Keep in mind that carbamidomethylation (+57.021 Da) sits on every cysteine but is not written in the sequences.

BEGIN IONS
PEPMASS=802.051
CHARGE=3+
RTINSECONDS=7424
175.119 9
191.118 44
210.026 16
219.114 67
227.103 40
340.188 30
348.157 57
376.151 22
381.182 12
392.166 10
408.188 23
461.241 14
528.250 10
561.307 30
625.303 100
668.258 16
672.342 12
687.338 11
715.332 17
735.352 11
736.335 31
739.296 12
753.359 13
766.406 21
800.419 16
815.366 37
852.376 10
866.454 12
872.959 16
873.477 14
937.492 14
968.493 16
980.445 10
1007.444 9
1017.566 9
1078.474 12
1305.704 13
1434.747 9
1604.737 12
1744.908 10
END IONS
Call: AFELPELPYDYEALQPFM(ox)SK
Match probability: 99%
PTMs: oxidation on M18; Explained intensity: 71%; Backbone bonds with an ion: 11 of 19
Fragment ions:
y5 625.30
b2 219.11
b3 348.16
a2 191.12
int(PE) 227.10
y6-NH3 736.34
int(ELP) 340.19
y5-CH4SO 561.31
int(PYD) 376.15
int(PELPYD) 715.33
b7 800.42
int(PYDYE) 668.26
y8 937.49
b4 461.24
y6 753.36
int(PYDYEA) 739.30
y13 1604.74
y3 381.18
y7 866.45
b6 687.34
y6-H2O 735.35
y4 528.25
int(PFM(ox)) 392.17

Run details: Digestion: trypsin. The instrument used was Q Exactive.